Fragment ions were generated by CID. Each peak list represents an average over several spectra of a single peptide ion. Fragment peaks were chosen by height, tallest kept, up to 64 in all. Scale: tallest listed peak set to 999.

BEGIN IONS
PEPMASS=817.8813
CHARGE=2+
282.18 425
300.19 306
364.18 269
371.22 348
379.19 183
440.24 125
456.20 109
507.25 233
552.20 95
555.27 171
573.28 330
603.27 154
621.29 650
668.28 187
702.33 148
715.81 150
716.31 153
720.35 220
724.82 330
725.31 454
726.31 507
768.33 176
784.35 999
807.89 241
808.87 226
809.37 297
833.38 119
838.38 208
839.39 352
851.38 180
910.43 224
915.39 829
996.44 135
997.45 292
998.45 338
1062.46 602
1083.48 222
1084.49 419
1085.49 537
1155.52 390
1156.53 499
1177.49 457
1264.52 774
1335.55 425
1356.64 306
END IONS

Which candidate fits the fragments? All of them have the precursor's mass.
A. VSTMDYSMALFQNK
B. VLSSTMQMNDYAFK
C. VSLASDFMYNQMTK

Choice C (VSLASDFMYNQMTK). Tally of matched b and y ions: 3 for A, 4 for B and 17 for C.

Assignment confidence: 0.99
Ion assignments:
282.18 b3-H2O
300.19 b3
371.22 b4
379.19 y3
440.24 b5-H2O
507.25 y4
555.27 b6-H2O
573.28 b6
621.29 y5
668.28 y11(2+)
702.33 b7-H2O
715.81 y12-H2O(2+)
716.31 y12-NH3(2+)
720.35 b7
724.82 y12(2+)
725.31 y12(2+) 13C
768.33 y13(2+)
784.35 y6
808.87 p-H2O(2+)
809.37 p-H2O(2+) 13C
833.38 b8-H2O
851.38 b8
915.39 y7
996.44 b9-H2O
1062.46 y8
1177.49 y9
1264.52 y10
1335.55 y11